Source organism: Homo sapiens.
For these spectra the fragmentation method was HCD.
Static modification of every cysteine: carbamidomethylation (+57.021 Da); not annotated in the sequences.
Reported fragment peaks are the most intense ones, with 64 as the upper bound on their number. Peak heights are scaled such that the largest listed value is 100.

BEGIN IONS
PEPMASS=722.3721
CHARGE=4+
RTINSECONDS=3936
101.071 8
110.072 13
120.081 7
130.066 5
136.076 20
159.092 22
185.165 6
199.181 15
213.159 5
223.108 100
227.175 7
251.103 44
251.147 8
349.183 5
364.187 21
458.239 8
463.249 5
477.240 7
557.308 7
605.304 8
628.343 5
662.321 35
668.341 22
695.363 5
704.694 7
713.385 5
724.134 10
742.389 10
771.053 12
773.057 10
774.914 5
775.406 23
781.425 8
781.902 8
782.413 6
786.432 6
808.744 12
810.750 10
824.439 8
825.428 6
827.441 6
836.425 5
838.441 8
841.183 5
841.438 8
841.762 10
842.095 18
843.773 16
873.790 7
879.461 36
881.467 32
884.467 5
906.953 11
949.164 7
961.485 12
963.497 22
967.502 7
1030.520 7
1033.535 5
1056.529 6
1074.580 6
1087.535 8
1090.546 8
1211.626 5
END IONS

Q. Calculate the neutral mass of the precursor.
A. Using (m/z − 1.00728) × 4, the mass is 2885.459 Da.

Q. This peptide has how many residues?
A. 25 residues.

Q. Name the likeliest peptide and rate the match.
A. SYLVLHNGPEEVSHLHLWIGQQSSR, firm

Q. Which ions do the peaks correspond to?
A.
101.07: Q immonium
110.07: H immonium
136.08: Y immonium
159.09: W immonium
185.17: int(LV-CO)
213.16: int(LV)
223.11: a2+
251.10: b2+
349.18: y3+
364.19: b3+
477.24: y4+
605.30: y5+
662.32: y6+
668.34: y17+++
704.69: b18+++
742.39: b19+++
771.05: y20+++
775.41: y7+
808.74: y21+++
824.44: y14++
827.44: b7+
841.76: y22+++
842.10: y22+++ isotope
879.46: y23+++
884.47: b8+
906.95: b16++
961.49: y8+
963.50: b17++
1030.52: y18++
1056.53: b18++
1087.54: y19++
1211.63: y10+

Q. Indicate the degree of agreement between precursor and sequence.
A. The expected m/z is 722.3716, making the error +0.7 ppm.

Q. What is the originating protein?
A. Macrophage-capping protein (CAPG, P40121), residues 47 to 71.